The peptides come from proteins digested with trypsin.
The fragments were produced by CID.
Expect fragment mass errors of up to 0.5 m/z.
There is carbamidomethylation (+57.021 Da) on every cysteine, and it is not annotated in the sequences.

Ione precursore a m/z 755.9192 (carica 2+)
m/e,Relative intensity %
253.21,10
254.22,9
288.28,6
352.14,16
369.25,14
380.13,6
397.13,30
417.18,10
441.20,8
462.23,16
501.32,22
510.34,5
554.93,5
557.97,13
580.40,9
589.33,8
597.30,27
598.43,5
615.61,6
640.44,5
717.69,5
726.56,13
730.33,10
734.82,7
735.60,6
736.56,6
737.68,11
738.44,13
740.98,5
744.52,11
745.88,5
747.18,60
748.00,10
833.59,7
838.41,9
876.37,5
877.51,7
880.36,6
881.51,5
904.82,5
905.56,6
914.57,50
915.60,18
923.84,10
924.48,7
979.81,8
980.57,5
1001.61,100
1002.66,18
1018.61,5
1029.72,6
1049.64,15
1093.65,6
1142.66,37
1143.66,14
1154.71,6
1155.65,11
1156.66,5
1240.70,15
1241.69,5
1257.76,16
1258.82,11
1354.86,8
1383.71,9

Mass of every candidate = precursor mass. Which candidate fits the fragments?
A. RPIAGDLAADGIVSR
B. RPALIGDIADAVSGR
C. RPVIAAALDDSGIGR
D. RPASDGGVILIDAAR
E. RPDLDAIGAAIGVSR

RPDLDAIGAAIGVSR (E). Per candidate, the matched b and y ions number 5 for A, 6 for B, 7 for C, 3 for D and 12 for E.

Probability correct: 0.99
Fragment ions: b2 = 254.22; b3-NH3 = 352.14; b3 = 369.25; b5-NH3 = 580.40; b5 = 597.30; b5 iso1 = 598.43; a6 = 640.44; y8 = 730.33; p-H2O++ = 747.18; b8 = 838.41; y10 = 914.57; y10 iso1 = 915.60; b10 = 980.57; y11 = 1029.72; b11 = 1093.65; y12 = 1142.66; y12 iso1 = 1143.66; y13-NH3 = 1240.70; y13-NH3 iso1 = 1241.69; y13 = 1257.76; y13 iso1 = 1258.82; y14 = 1354.86